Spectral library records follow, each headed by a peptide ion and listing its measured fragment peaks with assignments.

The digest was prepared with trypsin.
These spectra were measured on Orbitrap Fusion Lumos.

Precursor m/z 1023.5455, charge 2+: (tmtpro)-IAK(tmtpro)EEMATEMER
175.119 9 y1
226.822 40
230.170 9
253.885 2
305.215 7 tag ion
324.951 2
378.013 2
390.304 7 a1
405.763 2
406.262 4
418.177 2 y3-NH3
418.298 15 b1
435.203 12 y3
489.335 5 b2
564.243 3 y4
622.244 3
665.293 3 y5
691.395 2 b7(2+)
736.327 3 y6
745.322 2
806.448 7 b9(2+)
814.898 4 y11(2+)
837.896 2
867.369 12 y7
871.442 4
871.967 3 b10(2+)
908.964 4
921.642 5 b3
936.490 7 b11(2+)
945.483 2
993.525 5
994.390 2
995.385 3
996.413 9 y8
1001.540 2
1002.039 3
1014.540 16 prec-H2O(2+)
1050.678 4 b4
1125.454 7 y9
1179.724 7 b5
1310.763 4 b6
1381.815 2
1525.569 2
1557.749 3 y10
1587.797 3
1611.886 5 b9
1628.795 20 y11
1699.847 3
1741.881 5
1816.920 14
1871.964 11 b11
1873.950 10
1884.955 33
1886.962 33
1888.962 47
1890.971 100
1918.971 5
1919.965 7
Match probability: 99%

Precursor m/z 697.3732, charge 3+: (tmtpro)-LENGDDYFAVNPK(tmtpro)
120.081 32 immonium F
136.076 39 immonium Y
169.097 4
214.118 3 internal VN
219.113 3 internal FA
226.818 10
251.103 3
268.166 3
274.691 18 y2(2+)
279.683 2
283.144 2 internal YF-CO
288.083 3 internal GDD
293.680 4
305.215 4 tag ion
311.139 2 internal YF
314.685 13
331.197 2
331.713 2 y3(2+)
359.707 3
388.289 5
399.115 2
400.218 2
402.125 3 internal NGDD
417.222 3
418.299 16 b1
451.321 25 y1
461.308 2
465.728 7
466.223 3
474.733 9
514.141 2
533.262 3
542.268 3
547.336 13 b2
548.373 86 y2
556.266 4
614.373 2
644.405 3 y3-H2O
645.391 4 y3-NH3
661.384 8 b3
662.343 5
662.415 22 y3
673.383 10
718.404 3 b4
761.485 7 y4
772.456 4
816.405 2 b5-NH3
832.521 3 y5
833.433 10 b5
880.446 5
881.451 7
930.444 3 b6-H2O
947.459 5
948.460 100 b6
993.528 2
994.533 4
1083.529 7 a7
1093.512 2 b7-H2O
1094.499 2 b7-NH3
1110.522 3
1111.522 60 b7
1230.596 4 a8
1258.589 10 b8
1329.625 10 b9
Match probability: 99%